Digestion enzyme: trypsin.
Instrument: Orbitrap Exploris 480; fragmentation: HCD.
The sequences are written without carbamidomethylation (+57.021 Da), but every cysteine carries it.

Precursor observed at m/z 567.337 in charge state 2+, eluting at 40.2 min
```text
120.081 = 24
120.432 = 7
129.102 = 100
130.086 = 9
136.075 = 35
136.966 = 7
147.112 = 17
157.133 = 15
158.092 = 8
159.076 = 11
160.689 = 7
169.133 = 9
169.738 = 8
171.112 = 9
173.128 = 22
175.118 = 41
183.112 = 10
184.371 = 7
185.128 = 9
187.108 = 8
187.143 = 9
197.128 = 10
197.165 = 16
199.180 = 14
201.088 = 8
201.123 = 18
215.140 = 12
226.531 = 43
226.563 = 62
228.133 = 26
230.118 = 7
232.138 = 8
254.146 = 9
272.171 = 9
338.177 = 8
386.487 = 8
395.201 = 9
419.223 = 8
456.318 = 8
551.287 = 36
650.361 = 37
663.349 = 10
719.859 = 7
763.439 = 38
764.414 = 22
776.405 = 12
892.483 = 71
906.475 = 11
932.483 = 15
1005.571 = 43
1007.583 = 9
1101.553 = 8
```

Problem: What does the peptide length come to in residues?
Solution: 10 residues long.

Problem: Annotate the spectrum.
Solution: [(175.118, "y1"), (338.177, "y2"), (395.201, "y3"), (551.287, "y5"), (650.361, "y6"), (763.439, "y7"), (892.483, "y8"), (1005.571, "y9"), (158.092, "y1-NH3"), (136.075, "imm. Y")]

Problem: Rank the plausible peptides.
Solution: KLEIVGVGYR, 98%

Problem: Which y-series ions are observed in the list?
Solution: y1, y2, y3, y5, y6, y7, y8 and y9.

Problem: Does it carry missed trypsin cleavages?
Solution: 1, after K1.

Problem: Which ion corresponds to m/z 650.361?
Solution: That peak, m/z 650.361, is y6: the last 6 residues (VGVGYR), charge 1+.